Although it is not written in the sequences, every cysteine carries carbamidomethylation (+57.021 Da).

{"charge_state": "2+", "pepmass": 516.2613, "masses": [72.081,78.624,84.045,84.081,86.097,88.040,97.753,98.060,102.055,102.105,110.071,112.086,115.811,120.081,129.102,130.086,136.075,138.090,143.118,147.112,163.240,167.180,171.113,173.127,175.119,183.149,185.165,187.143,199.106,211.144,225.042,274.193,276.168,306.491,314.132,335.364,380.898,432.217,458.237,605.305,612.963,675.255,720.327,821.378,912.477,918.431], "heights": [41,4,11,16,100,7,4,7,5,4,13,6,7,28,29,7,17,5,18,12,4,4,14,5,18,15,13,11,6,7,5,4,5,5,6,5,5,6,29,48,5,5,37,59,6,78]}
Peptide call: LPTDFPADR
Certainty: 99%
Mods: none | Share of listed intensity explained: 60% | Organism: Flavobacterium johnsoniae | Residues the ladder does not order: P6-D8
Peak annotations: 175.12 y1, 458.24 y4, 605.31 y5, 720.33 y6, 821.38 y7, 918.43 y8, 211.14 b2, 183.15 a2, 171.11 PT-CO internal, 199.11 PT internal, 86.10 immonium L/I, 88.04 immonium D, 112.09 immonium R-NH3, 120.08 immonium F

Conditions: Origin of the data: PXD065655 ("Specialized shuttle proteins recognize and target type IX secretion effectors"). Biological source: Flavobacterium johnsoniae. The sample: strain: CJ1827 (streptomycin-resistant derivative of ATCC 17061); material: cell lysate; medium: Casitone Yeast Extract (CYE); extract: anti-GFP co-immunoprecipitation after DSSO cross-linking. Peptides were produced with trypsin as the protease. The peptides were measured on Q Exactive Plus. Fragment peaks have been charge-reduced to 1+ wherever their charge could be determined.